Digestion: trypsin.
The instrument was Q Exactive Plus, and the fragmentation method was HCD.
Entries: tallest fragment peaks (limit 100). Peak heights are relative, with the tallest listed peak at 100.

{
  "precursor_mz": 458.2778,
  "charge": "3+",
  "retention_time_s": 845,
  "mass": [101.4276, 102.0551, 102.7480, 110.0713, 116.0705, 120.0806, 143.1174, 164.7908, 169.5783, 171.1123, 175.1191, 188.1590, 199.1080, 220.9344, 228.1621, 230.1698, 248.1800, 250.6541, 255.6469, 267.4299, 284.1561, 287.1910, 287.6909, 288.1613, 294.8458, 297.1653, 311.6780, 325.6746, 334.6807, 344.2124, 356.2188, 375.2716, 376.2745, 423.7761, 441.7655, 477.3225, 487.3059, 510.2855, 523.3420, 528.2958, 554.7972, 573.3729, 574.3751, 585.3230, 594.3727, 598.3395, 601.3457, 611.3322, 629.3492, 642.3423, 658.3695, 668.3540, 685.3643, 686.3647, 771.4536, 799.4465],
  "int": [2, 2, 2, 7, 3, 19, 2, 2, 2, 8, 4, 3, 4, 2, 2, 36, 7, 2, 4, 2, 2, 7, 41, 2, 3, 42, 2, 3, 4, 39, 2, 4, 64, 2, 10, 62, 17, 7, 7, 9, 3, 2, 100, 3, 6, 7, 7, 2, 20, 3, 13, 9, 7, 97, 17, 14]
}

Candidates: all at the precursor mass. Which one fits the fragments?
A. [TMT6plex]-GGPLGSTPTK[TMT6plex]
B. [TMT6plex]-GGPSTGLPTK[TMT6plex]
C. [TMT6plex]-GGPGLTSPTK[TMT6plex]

B, sequence [TMT6plex]-GGPSTGLPTK[TMT6plex]. Matching the b and y ions to the spectrum gives 7 for A, 10 for B and 7 for C.

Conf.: near certain
Marked peaks: 376.2745 (y1) | 477.3225 (y2) | 574.3751 (y3) | 287.6909 (y3++) | 287.1910 (b1) | 344.2124 (b2) | 528.2958 (b4) | 629.3492 (b5) | 686.3647 (b6) | 799.4465 (b7) | 510.2855 (b4-H2O) | 611.3322 (b5-H2O) | 668.3540 (b6-H2O) | 601.3457 (a5) | 658.3695 (a6) | 771.4536 (a7) | 143.1174 (int. GL-CO) | 171.1123 (int. GL) | 199.1080 (int. PT) | 230.1698 (intact tag)